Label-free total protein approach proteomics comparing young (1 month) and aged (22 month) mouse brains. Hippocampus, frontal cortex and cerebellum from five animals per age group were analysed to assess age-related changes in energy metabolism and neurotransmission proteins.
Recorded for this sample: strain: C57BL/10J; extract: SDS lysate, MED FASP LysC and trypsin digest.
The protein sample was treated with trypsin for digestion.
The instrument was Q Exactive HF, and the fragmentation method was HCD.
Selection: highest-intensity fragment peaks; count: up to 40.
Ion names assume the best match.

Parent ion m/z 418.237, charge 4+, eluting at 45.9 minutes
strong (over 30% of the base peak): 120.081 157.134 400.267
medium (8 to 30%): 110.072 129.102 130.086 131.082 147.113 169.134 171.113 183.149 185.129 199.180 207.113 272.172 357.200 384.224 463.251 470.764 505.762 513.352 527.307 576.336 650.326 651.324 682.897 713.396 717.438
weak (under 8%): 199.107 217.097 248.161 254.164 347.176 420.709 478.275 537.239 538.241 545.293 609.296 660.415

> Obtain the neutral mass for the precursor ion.
1668.919 Da, from (m/z − 1.00728) × 4.

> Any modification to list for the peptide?
No, none to report.

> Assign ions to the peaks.
110.072 is imm H | 120.081 is imm F | 129.102 is y1-H2O+ | 130.086 is y1-NH3+ | 147.113 is y1+ | 171.113 is int. LG | 207.113 is a2+ | 217.097 is b2-H2O+ | 400.267 is y3+ | 420.709 is b8++ | 505.762 is b10++ | 513.352 is y4+ | 660.415 is y5+ | 682.897 is y12++ | 717.438 is y6+

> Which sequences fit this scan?
#1 FSAPRHGSLGFLPRK - confident, 99%

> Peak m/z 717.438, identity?
m/z 717.438 is y6+: the last 6 residues (GFLPRK), charge 1+.

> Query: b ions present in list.
b8 and b10.